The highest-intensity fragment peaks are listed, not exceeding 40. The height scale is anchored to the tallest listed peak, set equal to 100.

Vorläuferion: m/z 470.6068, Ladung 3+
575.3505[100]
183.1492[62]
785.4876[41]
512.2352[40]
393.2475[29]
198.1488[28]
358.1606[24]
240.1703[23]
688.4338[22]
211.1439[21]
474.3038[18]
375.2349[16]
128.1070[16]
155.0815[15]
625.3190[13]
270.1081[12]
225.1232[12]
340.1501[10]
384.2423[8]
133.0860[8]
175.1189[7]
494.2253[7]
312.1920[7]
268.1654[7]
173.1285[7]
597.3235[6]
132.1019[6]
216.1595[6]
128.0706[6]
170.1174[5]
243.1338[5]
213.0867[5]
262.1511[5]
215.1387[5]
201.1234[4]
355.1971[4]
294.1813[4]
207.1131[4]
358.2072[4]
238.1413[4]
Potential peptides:
1. [Acetyl]-LSDPGIPITVLSR (0.99)
Modified residues: acetylation on the N-terminus; Formula: C63H108N16O20; Theoretical neutral mass: 1408.7926 Da; Explained intensity: 85%; Bond coverage: 10 of 12; Protein match: Tyrosine-protein kinase JAK1 (JAK1, P23458); Species: Homo sapiens; Measured neutral mass: 1408.799 Da; Residues whose order the peaks leave open: L1-S2, P4-G5
Ion assignments:
m/z 175.1189: y1
m/z 262.1511: y2
m/z 375.2349: y3
m/z 474.3038: y4
m/z 575.3505: y5
m/z 688.4338: y6
m/z 785.4876: y7
m/z 393.2475: y7 2+
m/z 243.1338: b2
m/z 358.1606: b3
m/z 512.2352: b5
m/z 625.3190: b6
m/z 358.2072: y3-NH3
m/z 384.2423: y7-H2O 2+
m/z 225.1232: b2-H2O
m/z 340.1501: b3-H2O
m/z 494.2253: b5-H2O
m/z 128.1070: a1
m/z 215.1387: a2
m/z 597.3235: a6
m/z 155.0815: internal PG
m/z 173.1285: internal TV-CO
m/z 183.1492: internal IP-CO
m/z 201.1234: internal TV
m/z 211.1439: internal IP
m/z 213.0867: internal DP
m/z 268.1654: internal PGI
m/z 270.1081: internal DPG
m/z 294.1813: internal PIT-H2O
m/z 312.1920: internal PIT

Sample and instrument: Sample species: Homo sapiens. Conditions of this sample: strain: A549; material: cells; treatment: TNF-alpha; extract: FLAG-TNF receptor complex pull-down, in-gel digestion; method: SILAC labelling; fraction: 2. The protein sample was treated with trypsin for digestion. MS/MS fragmentation: HCD.